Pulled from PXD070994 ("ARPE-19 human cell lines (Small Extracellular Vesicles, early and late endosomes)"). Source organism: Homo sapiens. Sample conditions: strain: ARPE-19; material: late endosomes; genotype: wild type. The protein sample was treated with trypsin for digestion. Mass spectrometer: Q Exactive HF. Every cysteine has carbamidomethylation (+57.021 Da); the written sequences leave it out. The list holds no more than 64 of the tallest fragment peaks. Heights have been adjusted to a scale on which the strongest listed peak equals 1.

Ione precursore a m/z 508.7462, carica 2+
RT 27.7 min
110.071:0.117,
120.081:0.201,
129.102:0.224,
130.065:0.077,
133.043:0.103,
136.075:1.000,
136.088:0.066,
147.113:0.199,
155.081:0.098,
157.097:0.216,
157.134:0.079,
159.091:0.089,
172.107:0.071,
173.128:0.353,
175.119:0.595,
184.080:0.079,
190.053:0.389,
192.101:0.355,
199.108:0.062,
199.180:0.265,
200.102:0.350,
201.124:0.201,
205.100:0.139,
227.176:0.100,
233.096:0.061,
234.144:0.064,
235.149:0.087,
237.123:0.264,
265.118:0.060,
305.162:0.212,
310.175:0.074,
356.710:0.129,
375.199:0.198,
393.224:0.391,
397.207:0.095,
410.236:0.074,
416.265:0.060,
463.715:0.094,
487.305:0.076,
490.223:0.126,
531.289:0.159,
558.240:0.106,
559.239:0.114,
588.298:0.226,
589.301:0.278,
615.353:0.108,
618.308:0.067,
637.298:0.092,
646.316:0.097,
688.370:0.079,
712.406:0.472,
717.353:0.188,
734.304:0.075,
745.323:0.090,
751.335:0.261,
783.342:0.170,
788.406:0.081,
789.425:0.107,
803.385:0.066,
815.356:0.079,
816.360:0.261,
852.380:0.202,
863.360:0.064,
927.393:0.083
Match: (+42.01)-M(+15.99)DPGAALQR, almost certain, 99%
Formula: C41H69N13O15S
Calculated mass: 1015.4757 Da
Precursor error: +2.1 ppm
Protein match: Ras-related protein Rab-12 (RAB12, Q6IQ22)
Residues: 1-9
Species: Homo sapiens
Fragment assignments: y1 = 175.12; b1 = 190.05; y7²⁺ = 356.71; y3 = 416.27; y4 = 487.31; y6 = 615.35; y7 = 712.41
Likely co-fragmented peptide: SLVADGVAER (2+), giving b2 = 201.12; y3 = 375.20; y5 = 531.29; y6 = 646.32; y7 = 717.35